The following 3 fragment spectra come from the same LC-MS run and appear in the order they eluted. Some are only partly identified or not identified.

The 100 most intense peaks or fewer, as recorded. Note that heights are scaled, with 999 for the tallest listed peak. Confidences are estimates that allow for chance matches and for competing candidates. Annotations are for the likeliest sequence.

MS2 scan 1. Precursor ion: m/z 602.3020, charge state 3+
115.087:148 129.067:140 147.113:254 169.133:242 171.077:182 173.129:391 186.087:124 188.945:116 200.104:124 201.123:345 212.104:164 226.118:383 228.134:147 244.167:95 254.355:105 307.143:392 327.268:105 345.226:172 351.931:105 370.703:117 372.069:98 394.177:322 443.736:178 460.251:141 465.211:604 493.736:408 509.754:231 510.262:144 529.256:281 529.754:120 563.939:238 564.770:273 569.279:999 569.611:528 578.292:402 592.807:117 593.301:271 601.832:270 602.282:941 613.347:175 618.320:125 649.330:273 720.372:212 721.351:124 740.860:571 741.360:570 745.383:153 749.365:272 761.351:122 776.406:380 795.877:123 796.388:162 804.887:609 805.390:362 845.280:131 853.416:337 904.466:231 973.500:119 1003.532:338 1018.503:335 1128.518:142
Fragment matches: 147.11 is y1+; 307.14 is y2+; 394.18 is y3+; 465.21 is y4+; 578.29 is y5+; 649.33 is y6+; 720.37 is y7+; 740.86 is y14++; 804.89 is y15++; 853.42 is y16++; 569.28 is y16+++; 795.88 is y15-H2O++; 169.13 is a2+; 569.61 is y16+++ isotope; 741.36 is y14++ isotope; 805.39 is y15++ isotope
Best hit: VPQATK[+14.0157]AEMDAAIASC[+57.0215]K [0.45]; VPQATKAE[+14.0157]MDAAIASC[+57.0215]K [0.20]; VPQATKAEMD[+14.0157]AAIASC[+57.0215]K [0.15]; none of these [0.20]
Localization is not certain.

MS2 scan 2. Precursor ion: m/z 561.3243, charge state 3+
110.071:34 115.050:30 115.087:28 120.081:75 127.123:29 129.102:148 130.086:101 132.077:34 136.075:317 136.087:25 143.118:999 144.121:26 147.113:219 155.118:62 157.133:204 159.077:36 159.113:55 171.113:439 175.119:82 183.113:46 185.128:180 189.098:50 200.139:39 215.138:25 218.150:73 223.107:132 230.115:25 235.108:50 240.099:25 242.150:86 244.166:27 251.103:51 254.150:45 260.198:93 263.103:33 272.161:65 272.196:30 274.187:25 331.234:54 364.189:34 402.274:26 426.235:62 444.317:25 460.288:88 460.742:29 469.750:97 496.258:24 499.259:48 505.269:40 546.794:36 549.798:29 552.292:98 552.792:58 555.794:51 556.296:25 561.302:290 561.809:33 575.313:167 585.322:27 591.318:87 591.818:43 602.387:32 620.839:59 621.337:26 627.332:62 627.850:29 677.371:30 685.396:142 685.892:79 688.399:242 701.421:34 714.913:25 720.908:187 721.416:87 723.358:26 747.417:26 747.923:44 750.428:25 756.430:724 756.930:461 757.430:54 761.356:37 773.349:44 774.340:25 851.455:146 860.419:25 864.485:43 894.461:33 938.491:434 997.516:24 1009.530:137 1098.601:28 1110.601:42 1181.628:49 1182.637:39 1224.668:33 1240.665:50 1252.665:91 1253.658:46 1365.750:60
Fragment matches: 147.11 is y1+; 260.20 is y2+; 331.23 is y3+; 402.27 is y4+; 602.39 is y6+; 685.40 is y13++; 720.91 is y14++; 756.43 is y15++; 171.11 is b2+; 242.15 is b3+; 129.10 is y1-H2O+; 130.09 is y1-NH3+; 747.42 is y15-H2O++; 747.92 is y15-NH3++; 143.12 is a2+; 157.13 is int. LA-CO; 159.08 is int. AS; 185.13 is int. LA; 230.12 is int. AAS; 254.15 is int. SLA-H2O; 272.16 is int. SLA; 144.12 is a2+ isotope; 685.89 is y13++ isotope; 721.42 is y14++ isotope; 756.93 is y15++ isotope; 757.43 is y15++ 2nd isotope
Best hit: AVAASKERN[-17.0265]GLSLAALK [0.65]; none of these [0.35]

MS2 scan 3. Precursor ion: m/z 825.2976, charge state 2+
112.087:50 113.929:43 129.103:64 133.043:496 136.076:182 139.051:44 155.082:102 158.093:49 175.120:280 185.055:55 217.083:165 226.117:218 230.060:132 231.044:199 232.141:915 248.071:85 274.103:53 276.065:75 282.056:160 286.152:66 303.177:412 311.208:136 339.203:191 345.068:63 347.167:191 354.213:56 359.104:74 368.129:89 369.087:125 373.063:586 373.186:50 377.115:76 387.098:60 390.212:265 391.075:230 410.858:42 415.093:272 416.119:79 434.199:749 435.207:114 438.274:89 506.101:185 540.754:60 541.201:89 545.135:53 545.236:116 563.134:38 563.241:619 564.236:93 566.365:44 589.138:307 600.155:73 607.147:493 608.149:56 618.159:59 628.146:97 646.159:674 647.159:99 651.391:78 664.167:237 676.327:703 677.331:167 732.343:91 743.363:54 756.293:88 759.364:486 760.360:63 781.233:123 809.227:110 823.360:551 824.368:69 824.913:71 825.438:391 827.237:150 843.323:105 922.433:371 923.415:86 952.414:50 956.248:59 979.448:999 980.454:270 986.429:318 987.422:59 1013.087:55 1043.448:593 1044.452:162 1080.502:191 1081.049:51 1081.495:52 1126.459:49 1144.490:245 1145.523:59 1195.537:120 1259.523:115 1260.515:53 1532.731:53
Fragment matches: 175.12 is y1+; 232.14 is y2+; 347.17 is y3+; 434.20 is y4+; 563.24 is y5+; 676.33 is y6+; 823.36 is y7+; 986.43 is y8+; 1043.45 is y9+; 1144.49 is y10+; 1259.52 is y11+; 231.04 is b2+; 391.08 is b3+; 506.10 is b4+; 607.15 is b5+; 664.17 is b6+; 827.24 is b7+; 158.09 is y1-NH3+; 545.24 is y5-H2O+; 759.36 is y7-CH4SO+; 922.43 is y8-CH4SO+; 979.45 is y9-CH4SO+; 1080.50 is y10-CH4SO+; 564.24 is y10-NH3++; 373.06 is b3-H2O+; 589.14 is b5-H2O+; 646.16 is b6-H2O+; 809.23 is b7-H2O+; 956.25 is b8-H2O+; 217.08 is int. DT; 230.06 is int. SC[+57.0215]-H2O; 248.07 is int. SC[+57.0215]; 274.10 is int. DTG; 276.07 is int. C[+57.0215]D; 359.10 is int. C[+57.0215]DT-H2O; 368.13 is int. GYM[+15.9949]; 377.12 is int. C[+57.0215]DT; 112.09 is imm(R-NH3); 133.04 is imm(C(cam)); 136.08 is imm(Y); 435.21 is y4+ isotope; 608.15 is b5+ isotope; 647.16 is b6-H2O+ isotope; 677.33 is y6+ isotope; 824.37 is y7+ isotope; 980.45 is y9-CH4SO+ isotope; 1044.45 is y9+ isotope; 1260.52 is y11+ isotope
Best hit: C[+39.9949]SC[+57.0215]DTGYM[+15.9949]LESDGR [0.75]; none of these [0.25]

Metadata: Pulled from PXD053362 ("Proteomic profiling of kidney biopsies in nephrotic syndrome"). Organism: Homo sapiens. Recorded for this sample: material: laser-microdissected kidney biopsy tissue (FFPE); clinical group: idiopathic nephrotic syndrome. Proteins were cut into peptides with trypsin. Spectra were acquired by HCD fragmentation; the instrument was Orbitrap Exploris 480.